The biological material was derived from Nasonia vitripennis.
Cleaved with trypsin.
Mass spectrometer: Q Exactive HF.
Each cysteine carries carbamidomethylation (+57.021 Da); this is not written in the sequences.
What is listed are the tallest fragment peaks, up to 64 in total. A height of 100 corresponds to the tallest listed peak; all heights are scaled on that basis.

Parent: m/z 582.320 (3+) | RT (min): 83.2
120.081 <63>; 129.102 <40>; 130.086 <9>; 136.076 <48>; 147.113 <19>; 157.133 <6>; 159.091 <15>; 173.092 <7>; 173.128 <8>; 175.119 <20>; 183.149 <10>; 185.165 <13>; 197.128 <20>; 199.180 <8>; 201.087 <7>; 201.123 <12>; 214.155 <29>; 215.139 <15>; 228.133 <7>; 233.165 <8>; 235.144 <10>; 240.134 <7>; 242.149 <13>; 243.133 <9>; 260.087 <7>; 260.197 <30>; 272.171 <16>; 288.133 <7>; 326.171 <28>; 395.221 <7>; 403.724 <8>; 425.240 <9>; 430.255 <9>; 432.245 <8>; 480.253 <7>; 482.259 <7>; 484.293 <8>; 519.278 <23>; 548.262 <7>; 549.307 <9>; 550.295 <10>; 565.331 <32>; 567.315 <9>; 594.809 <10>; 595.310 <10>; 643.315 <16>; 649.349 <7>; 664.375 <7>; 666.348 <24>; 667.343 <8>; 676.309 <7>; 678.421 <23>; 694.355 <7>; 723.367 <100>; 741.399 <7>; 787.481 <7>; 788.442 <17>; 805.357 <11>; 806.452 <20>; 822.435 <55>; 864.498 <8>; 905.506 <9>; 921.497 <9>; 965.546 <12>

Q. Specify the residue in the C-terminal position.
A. Lysine, symbol K.

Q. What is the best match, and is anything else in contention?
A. QLPLDVGTVVGFSGDLK
Confidence in the match: 0.99

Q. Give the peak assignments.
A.
147.113 y1
260.197 y2
432.245 y4
519.278 y5
666.348 y6
723.367 y7
822.435 y8
921.497 y9
242.149 b2
567.315 b5
129.102 y1-H2O
130.086 y1-NH3
549.307 b5-H2O
649.349 b6-NH3
905.506 b9-H2O
214.155 a2
173.128 internal-TV-CO
201.123 internal-TV
260.087 internal-SGD
326.171 internal-PLD
425.240 internal-PLDV
482.259 internal-PLDVG
120.081 imm F

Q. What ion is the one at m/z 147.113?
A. m/z 147.113 is y1: the last residue (K), charge 1+.

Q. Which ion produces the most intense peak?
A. The peak at m/z 723.367 is the ion y7, which here means the last 7 residues (GFSGDLK), charge 1+.